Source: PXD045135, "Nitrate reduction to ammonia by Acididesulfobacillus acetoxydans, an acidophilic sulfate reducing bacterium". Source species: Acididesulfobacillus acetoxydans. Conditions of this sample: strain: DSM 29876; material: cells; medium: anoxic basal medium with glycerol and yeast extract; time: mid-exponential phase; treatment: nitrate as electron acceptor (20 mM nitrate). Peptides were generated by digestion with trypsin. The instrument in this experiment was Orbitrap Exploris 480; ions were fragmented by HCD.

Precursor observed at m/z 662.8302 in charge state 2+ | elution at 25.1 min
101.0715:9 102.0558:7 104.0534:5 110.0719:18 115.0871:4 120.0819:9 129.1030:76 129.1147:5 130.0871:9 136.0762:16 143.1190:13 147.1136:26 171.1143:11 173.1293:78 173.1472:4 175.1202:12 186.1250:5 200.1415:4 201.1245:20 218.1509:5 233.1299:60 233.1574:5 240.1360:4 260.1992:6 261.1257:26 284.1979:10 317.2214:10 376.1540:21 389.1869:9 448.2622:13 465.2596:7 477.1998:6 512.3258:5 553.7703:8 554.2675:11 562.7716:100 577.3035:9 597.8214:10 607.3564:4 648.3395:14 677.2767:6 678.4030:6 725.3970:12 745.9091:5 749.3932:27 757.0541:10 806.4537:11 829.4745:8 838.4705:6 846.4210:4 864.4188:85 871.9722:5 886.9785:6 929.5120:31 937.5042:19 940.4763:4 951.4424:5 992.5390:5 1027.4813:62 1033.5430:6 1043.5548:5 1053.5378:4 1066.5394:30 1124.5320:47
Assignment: SLPYDTAEMGLK
Match confidence: 99%
Matched intensity: 71% | Measured neutral mass: 1323.646 Da | Stretches of unproven order: S1-L2
Peak labels:
ion	m/z
E immonium	102.0558
M immonium	104.0534
y1-H2O	129.1030
y1-NH3	130.0871
Y immonium	136.0762
int(GL-CO)	143.1190
y1	147.1136
int(GL)	171.1143
a2	173.1293
b2	201.1245
int(PY-CO)	233.1299
y2	260.1992
int(PY)	261.1257
y3	317.2214
int(PYD)	376.1540
y4	448.2622
int(PYDT)	477.1998
y10-H2O++	553.7703
y10-H2O++ isotope	554.2675
y10++	562.7716
y5	577.3035
y6	648.3395
int(PYDTAE)	677.2767
y7	749.3932
y8	864.4188
y9	1027.4813
y10	1124.5320